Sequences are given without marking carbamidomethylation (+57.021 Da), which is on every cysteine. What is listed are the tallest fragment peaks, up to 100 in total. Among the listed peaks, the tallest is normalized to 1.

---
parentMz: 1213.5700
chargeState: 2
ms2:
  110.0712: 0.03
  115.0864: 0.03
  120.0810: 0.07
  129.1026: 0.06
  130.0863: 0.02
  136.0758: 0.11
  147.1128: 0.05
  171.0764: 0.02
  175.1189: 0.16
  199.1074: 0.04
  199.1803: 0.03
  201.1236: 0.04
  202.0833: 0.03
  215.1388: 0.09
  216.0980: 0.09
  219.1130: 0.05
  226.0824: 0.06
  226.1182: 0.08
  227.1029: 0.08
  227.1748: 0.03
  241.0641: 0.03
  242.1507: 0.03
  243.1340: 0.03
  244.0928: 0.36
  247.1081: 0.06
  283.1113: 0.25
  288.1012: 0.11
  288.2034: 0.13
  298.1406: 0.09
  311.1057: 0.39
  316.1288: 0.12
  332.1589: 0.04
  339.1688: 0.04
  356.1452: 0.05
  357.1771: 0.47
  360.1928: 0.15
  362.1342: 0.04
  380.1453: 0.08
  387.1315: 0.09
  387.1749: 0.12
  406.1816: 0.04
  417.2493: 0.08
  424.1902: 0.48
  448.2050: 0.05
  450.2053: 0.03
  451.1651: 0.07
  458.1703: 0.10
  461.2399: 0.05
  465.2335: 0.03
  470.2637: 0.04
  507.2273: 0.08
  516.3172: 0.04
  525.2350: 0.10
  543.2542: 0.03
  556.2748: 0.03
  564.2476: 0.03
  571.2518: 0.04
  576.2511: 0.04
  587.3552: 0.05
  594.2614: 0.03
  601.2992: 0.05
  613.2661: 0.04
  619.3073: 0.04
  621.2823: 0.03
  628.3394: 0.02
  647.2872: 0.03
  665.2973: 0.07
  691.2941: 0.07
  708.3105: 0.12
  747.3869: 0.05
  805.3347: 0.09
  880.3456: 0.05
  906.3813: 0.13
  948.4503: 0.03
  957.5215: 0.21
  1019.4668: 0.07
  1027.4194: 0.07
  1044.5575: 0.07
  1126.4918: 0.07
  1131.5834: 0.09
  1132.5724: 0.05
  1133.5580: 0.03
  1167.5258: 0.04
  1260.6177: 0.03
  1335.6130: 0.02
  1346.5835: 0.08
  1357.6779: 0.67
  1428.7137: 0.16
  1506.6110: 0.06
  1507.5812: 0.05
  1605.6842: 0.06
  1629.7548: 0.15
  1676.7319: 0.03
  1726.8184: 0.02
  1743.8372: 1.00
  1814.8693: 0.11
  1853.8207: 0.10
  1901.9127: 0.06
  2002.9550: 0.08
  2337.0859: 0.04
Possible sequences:
1) M(+15.99)YLTSAPW(+31.99)APESSPLCAVELR | fairly high
Modifications: oxidation on M1 and dioxidation on W8
Molecular formula: C106H164N26O35S2
Precursor mass error: -1.6 ppm
Intensity explained: 63%
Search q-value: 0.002
Assigned peaks: imm. Y 136.0758; y1 175.1189; internal PE-CO 199.1074; internal LT 215.1388; internal PE 227.1029; internal EL 243.1340; b2-CH4SO 247.1081; a2 283.1113; y2 288.2034; internal APE 298.1406; b2 311.1057; internal PW(+31.99) 316.1288; internal TSAP 357.1771; b3-CH4SO 360.1928; b3-H2O 406.1816; y3 417.2493; b3 424.1902; b4-CH4SO 461.2399; internal YLTS 465.2335; b4-H2O 507.2273; y4 516.3172; b4 525.2350; y5 587.3552; b5-H2O 594.2614; internal PW(+31.99)APE 613.2661; b6-CH4SO 619.3073; b6-H2O 665.2973; y6 747.3869; y8 957.5215; y9 1044.5575; y10 1131.5834; y11 1260.6177; y12 1357.6779; y13 1428.7137; y14-NH3 1629.7548; y15-NH3 1726.8184; y15 1743.8372; y16 1814.8693; y17 1901.9127; y18 2002.9550

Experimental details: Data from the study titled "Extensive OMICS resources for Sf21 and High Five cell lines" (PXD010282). Organisms in this study: Spodoptera frugiperda and Trichoplusia ni. Sample details: strain: Sf21; material: cells; extract: tryptic peptides, high pH reversed-phase prefractionated; method: MaxQuant Andromeda peak list, HCD FTMS. Protein digestion was performed with trypsin. Charge deconvolution was applied to those fragments whose charge was readable.